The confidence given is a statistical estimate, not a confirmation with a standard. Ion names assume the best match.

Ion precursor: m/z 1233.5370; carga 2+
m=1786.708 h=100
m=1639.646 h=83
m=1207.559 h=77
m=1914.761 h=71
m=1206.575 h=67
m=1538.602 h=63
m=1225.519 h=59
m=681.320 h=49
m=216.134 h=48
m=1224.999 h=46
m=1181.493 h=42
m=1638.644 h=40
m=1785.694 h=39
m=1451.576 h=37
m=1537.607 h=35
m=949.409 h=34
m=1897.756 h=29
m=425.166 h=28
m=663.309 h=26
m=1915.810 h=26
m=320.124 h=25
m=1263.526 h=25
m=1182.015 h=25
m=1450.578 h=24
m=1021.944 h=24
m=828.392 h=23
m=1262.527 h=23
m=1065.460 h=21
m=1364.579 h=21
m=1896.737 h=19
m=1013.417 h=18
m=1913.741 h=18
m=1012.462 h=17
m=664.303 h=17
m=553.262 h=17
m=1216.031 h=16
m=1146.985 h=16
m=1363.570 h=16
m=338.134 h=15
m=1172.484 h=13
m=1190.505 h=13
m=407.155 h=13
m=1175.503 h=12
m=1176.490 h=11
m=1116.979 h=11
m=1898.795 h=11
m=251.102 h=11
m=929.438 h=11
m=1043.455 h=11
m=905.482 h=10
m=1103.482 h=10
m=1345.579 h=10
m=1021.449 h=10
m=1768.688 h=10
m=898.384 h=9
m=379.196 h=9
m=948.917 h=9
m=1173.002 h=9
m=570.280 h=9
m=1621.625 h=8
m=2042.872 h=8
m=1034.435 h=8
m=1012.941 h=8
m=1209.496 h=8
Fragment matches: y8 at 898.384; y10 +YN at 1175.503; y11 +S at 1262.527; y12 +T at 1363.570; y18^2 at 1021.449; b3 +SSY at 338.134; b4 +S at 425.166; b5 +K at 553.262; b6 +Q at 681.320; b7 +F at 828.392; b8 +T at 929.438; b10 +SS at 1103.482; b17^2 at 948.917; y12-H2O at 1345.579; y18-H2O^2 at 1012.462; y18-NH3^2 at 1012.941; y21-NH3^2 at 1181.493; b3-H2O at 320.124; b4-H2O at 407.155; b6-H2O at 663.309; b6-NH3 at 664.303; b19-NH3^2 at 1034.435; b21-NH3^2 at 1172.484; internal YSK at 379.196; y18^2 M+1 at 1021.944; y11 M+1 at 1263.526; y12 M+1 at 1364.579
Candidates: {"SSYSKQFTSSTSYNRGDSTFES": "confident, 99%"}
Mods: none | Calculated monoisotopic mass: 2465.0619 Da | Error: -1.0 ppm | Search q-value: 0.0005 | From protein: Fibrinogen alpha chain (FGA, P02671) | Order not fixed by the main ion series: S1-Y3, Y13-N14, R15-D17, S18-S22

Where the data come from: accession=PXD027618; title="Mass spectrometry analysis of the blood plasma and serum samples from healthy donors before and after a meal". The sample was obtained from Homo sapiens. The sample: material: blood serum; clinical group: healthy; extract: endogenous peptides (below 10 kDa ultrafiltrate, C18 desalted). These peptides were analyzed without prior protease digestion. The spectra were recorded on Q Exactive HF.